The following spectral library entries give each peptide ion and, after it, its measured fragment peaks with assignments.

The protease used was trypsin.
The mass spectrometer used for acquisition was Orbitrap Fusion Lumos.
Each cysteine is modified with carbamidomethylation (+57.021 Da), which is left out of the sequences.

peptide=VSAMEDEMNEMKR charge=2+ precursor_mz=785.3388
- 102.055, 2 imm. E
- 104.053, 17 imm. M
- 127.086, 9
- 129.102, 3
- 131.081, 5 int SA-CO
- 158.092, 2 y1-NH3
- 159.076, 5 int SA
- 159.113, 14 a2
- 169.097, 28 b2-H2O
- 175.091, 12 int AM-CO
- 175.118, 28 y1
- 178.191, 3
- 187.107, 13 b2
- 195.112, 6
- 203.085, 8 int AM
- 227.103, 3
- 233.094, 6 int ME-CO
- 240.134, 61 b3-H2O
- 244.093, 3 int NE
- 245.074, 3
- 258.144, 20 b3
- 261.090, 11 int ME
- 272.107, 2 int SAM-H2O
- 286.187, 2 y2-NH3
- 290.115, 5 int SAM
- 303.213, 6 y2
- 313.188, 8
- 332.126, 2 int AME
- 356.111, 3
- 361.190, 2
- 374.124, 2
- 375.129, 3
- 376.116, 10 int MED
- 401.147, 2
- 417.225, 2 y3-NH3
- 419.157, 6 int SAME
- 434.252, 17 y3
- 440.212, 2
- 447.154, 3 int AMED
- 505.159, 3 int MEDE
- 526.731, 5 y8 2+
- 563.296, 9 y4
- 638.761, 4
- 648.258, 2 y10-NH3 2+
- 660.310, 3 y5-NH3
- 677.339, 30 y5
- 735.805, 12 y12 2+
- 791.357, 4 y6-NH3
- 808.379, 43 y6
- 919.411, 6 y7-H2O
- 920.394, 6 y7-NH3
- 937.421, 53 y7
- 1034.436, 3 y8-H2O
- 1035.419, 13 y8-NH3
- 1052.448, 96 y8
- 1163.478, 30 y9-H2O
- 1165.458, 3
- 1181.490, 100 y9
- 1295.502, 2 y10-NH3
- 1312.529, 70 y10
- 1383.565, 46 y11
- 1452.561, 2
- 1452.586, 5 y12-H2O
- 1470.594, 15 y12
Est. probability: 0.99

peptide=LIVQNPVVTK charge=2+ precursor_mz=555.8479
- 117.102, 3
- 120.080, 2
- 129.102, 4 y1-H2O
- 130.086, 2 y1-NH3
- 136.076, 13
- 147.112, 5 y1
- 169.133, 2 int PV-CO
- 185.165, 6 int IV-CO
- 197.129, 3 int PV
- 199.180, 92 a2
- 211.107, 4
- 212.102, 2 int NP
- 213.159, 3 int IV
- 227.175, 47 b2
- 228.134, 13 int VQ
- 230.095, 2
- 235.144, 13
- 243.108, 4 int QN
- 246.155, 2
- 248.160, 11 y2
- 258.090, 3
- 263.138, 2
- 296.195, 4 int PVV
- 307.143, 3
- 311.171, 9 int NPV
- 326.243, 3 b3
- 342.176, 9 int VQN
- 347.228, 11 y3
- 357.158, 4
- 393.220, 2
- 394.209, 2
- 397.242, 2 int PVVT
- 410.237, 8 int NPVV
- 422.203, 8
- 425.190, 18
- 439.229, 6 int VQNP
- 446.188, 1
- 446.295, 2 y4
- 493.217, 5
- 510.303, 3
- 511.293, 2
- 520.285, 2
- 521.271, 7
- 523.322, 1
- 538.299, 9
- 543.243, 2
- 543.349, 41 y5
- 592.284, 4
- 620.338, 4
- 637.366, 7
- 639.368, 2
- 640.364, 4 y6-NH3
- 657.391, 43 y6
- 703.266, 1
- 738.407, 2
- 752.320, 7
- 767.439, 8 y7-H2O
- 768.425, 20 y7-NH3
- 785.450, 36 y7
- 796.413, 2
- 849.365, 16
- 867.492, 2 y8-NH3
- 884.518, 100 y8
- 997.602, 8 y9
Est. probability: 0.99

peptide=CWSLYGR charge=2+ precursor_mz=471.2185
- 116.016, 2
- 120.080, 1
- 130.065, 7
- 132.081, 6
- 133.043, 11 a1
- 136.076, 7 imm. Y
- 158.092, 2 y1-NH3
- 159.091, 5 imm. W
- 161.037, 1
- 172.108, 1
- 173.128, 2 int SL-CO
- 175.119, 7 y1
- 183.091, 3
- 188.049, 9
- 196.144, 5
- 197.127, 1
- 201.123, 3 int SL
- 211.086, 2
- 213.103, 2
- 215.113, 3 y2-NH3
- 215.138, 6
- 224.139, 2
- 228.112, 1
- 232.140, 7 y2
- 243.133, 6
- 256.108, 2
- 259.108, 2
- 274.100, 1
- 284.084, 1
- 301.110, 5
- 302.094, 4
- 305.091, 2
- 319.122, 48 a2
- 329.107, 2 b2-H2O
- 330.089, 2
- 340.148, 1
- 347.116, 6 b2
- 364.186, 1 int SLY
- 378.176, 9 y3-NH3
- 395.203, 17 y3
- 416.136, 4 b3-H2O
- 434.148, 4 b3
- 508.286, 17 y4
- 577.309, 2 y5-H2O
- 578.295, 2 y5-NH3
- 595.318, 100 y5
- 604.316, 4
- 621.298, 2
- 717.401, 4
- 781.399, 15 y6
- 794.359, 1
- 795.347, 1
- 923.420, 4
Est. probability: 0.99

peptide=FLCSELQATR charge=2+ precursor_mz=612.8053
- 120.081, 14 imm. F
- 129.102, 4
- 130.086, 3
- 133.043, 6 imm. C(cam)
- 147.113, 6
- 157.133, 4
- 167.093, 2
- 175.119, 2 y1
- 185.128, 3
- 185.165, 63
- 186.087, 4
- 213.159, 29
- 229.093, 2
- 233.164, 16 a2
- 243.133, 2
- 258.144, 5
- 261.160, 4 b2
- 276.155, 7
- 284.196, 5
- 299.170, 2
- 300.129, 2
- 347.198, 3
- 354.166, 2
- 377.112, 2 int CSE
- 387.160, 3
- 411.198, 2
- 423.223, 5
- 424.227, 8
- 475.264, 5 y4
- 500.242, 3
- 510.255, 11
- 511.258, 23
- 565.269, 2
- 588.348, 7 y5
- 623.339, 3
- 624.342, 10
- 710.371, 3
- 711.375, 7
- 712.377, 9
- 717.389, 5 y6
- 804.419, 19 y7
- 808.393, 4
- 824.409, 2
- 825.417, 6
- 826.418, 11
- 922.439, 3
- 923.439, 6
- 938.460, 2
- 939.457, 8
- 940.461, 24
- 946.440, 2 y8-H2O
- 947.431, 2 y8-NH3
- 951.424, 2
- 964.450, 33 y8
- 977.453, 2
- 992.480, 2
- 993.480, 5
- 994.474, 9
- 1011.497, 100
- 1022.471, 4
- 1077.531, 2 y9
- 1107.557, 2
- 1107.566, 2
- 1124.582, 13
Est. probability: 0.99

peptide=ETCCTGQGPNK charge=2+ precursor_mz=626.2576
- 119.080, 5
- 129.102, 18 y1-H2O
- 130.085, 6 y1-NH3
- 133.043, 71 imm. C(cam)
- 140.070, 15
- 147.113, 14 y1
- 152.055, 5
- 158.080, 7
- 175.118, 6
- 178.063, 17
- 185.092, 21
- 195.076, 7
- 203.102, 16 a2
- 212.103, 10 int PN
- 213.086, 19 b2-H2O
- 230.058, 4
- 230.112, 6
- 231.096, 9 b2
- 234.090, 8 int TC-CO
- 261.154, 7 y2
- 262.085, 10 int TC
- 264.095, 7
- 270.107, 6
- 287.134, 5 int TGQ
- 299.134, 5
- 321.068, 12 int CC
- 323.170, 5
- 327.112, 6
- 329.090, 24
- 341.181, 8 y3-NH3
- 351.130, 13
- 353.157, 5
- 355.106, 53
- 358.208, 37 y3
- 373.117, 31 b3-H2O
- 378.895, 15
- 390.143, 11
- 398.202, 10 y4-NH3
- 415.229, 88 y4
- 422.116, 6 int TCC
- 433.923, 16
- 442.139, 7
- 447.161, 4
- 452.226, 5
- 525.176, 6
- 525.274, 4
- 526.260, 10 y5-NH3
- 543.187, 13
- 543.287, 13 y5
- 565.267, 5
- 577.794, 6
- 583.282, 9 y6-NH3
- 600.309, 84 y6
- 609.312, 10
- 683.347, 6 y7-H2O
- 684.331, 14 y7-NH3
- 701.355, 100 y7
- 735.343, 6
- 752.367, 5
- 844.363, 10 y8-NH3
- 861.387, 98 y8
- 1003.403, 15 y9-H2O
- 1004.392, 4 y9-NH3
- 1021.415, 76 y9
Est. probability: 0.99

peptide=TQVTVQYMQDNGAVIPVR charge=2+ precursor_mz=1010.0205
- 101.070, 4 imm. Q
- 119.081, 16
- 173.128, 6 int VT-CO
- 175.119, 21 y1
- 183.112, 8 int VT-H2O
- 195.076, 12
- 200.139, 2 int QV-CO
- 201.123, 14 int VT
- 202.118, 5 a2
- 212.103, 6 b2-H2O
- 228.133, 10 int QV
- 230.113, 100 b2
- 266.149, 3
- 282.181, 8
- 284.160, 5
- 292.127, 5 int QY
- 294.143, 2
- 311.171, 11 b3-H2O
- 312.150, 5
- 329.181, 32 b3
- 342.178, 2 int NGAV
- 353.229, 3 y3-H2O
- 354.213, 12 y3-NH3
- 371.239, 94 y3
- 377.181, 3
- 383.226, 6
- 394.208, 5
- 395.193, 7
- 410.242, 3
- 412.217, 40 b4-H2O
- 423.170, 4 int QYM
- 428.248, 3 int QVTV
- 430.229, 14 b4
- 484.323, 28 y4
- 492.244, 3 int TVQY
- 493.273, 4
- 494.257, 3
- 511.285, 14 b5-H2O
- 529.296, 4 b5
- 583.390, 8 y5
- 639.349, 2 b6-H2O
- 654.430, 4 y6
- 657.351, 3 b6
- 711.449, 14 y7
- 808.472, 4 y8-NH3
- 820.288, 3
- 825.492, 56 y8
- 940.518, 26 y9
- 974.496, 3
- 1007.420, 2
- 1050.576, 2 y10-H2O
- 1051.545, 6 y10-NH3
- 1068.576, 38 y10
- 1199.618, 69 y11
- 1345.664, 4 y12-NH3
- 1362.680, 80 y12
- 1472.732, 9 y13-H2O
- 1473.713, 31 y13-NH3
- 1490.737, 75 y13
- 1589.802, 17 y14
- 1673.815, 2 y15-NH3
- 1690.859, 31 y15
- 1789.949, 5
- 1790.920, 4
Est. probability: 0.99